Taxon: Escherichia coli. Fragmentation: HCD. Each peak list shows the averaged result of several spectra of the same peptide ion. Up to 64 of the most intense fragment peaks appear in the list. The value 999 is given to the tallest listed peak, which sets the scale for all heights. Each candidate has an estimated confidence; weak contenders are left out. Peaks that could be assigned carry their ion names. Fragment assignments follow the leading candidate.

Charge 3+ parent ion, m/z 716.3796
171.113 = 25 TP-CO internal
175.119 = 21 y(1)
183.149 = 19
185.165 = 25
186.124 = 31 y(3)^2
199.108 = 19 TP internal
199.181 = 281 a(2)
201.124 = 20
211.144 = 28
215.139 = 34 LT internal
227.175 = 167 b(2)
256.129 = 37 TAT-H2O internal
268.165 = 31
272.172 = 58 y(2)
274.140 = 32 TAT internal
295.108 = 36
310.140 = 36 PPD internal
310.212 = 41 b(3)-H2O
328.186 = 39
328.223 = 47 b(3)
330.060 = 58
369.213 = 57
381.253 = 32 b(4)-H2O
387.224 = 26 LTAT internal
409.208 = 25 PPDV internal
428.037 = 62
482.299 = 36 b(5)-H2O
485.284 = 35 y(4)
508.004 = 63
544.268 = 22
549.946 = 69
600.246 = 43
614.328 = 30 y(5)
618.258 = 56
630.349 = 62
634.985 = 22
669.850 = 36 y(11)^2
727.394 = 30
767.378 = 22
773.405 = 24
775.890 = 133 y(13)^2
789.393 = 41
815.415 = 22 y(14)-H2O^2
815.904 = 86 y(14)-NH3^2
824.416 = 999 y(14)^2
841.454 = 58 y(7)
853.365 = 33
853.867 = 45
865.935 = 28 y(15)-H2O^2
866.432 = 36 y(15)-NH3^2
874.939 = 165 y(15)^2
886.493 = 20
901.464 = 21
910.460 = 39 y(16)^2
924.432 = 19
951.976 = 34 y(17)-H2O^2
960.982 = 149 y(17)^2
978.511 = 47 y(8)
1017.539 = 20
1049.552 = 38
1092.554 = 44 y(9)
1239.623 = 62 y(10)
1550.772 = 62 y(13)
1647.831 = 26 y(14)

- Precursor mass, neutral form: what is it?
  A neutral mass of 2146.117 Da follows from (m/z − 1.00728) × 3.

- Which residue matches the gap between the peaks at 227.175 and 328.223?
  The spacing of 101.048 matches threonine (T), whose residue mass is 101.048.

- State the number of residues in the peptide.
  Residues: 19.

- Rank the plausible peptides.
  ILTATPPDVFNHNLENVPR
Probability correct: 0.99
Lower-ranked matches: none close

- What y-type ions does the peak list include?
  y1, y2, y3, y4, y5, y7, y8, y9, y10, y11, y13, y14, y15, y16 and y17.

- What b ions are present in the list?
  b2 and b3.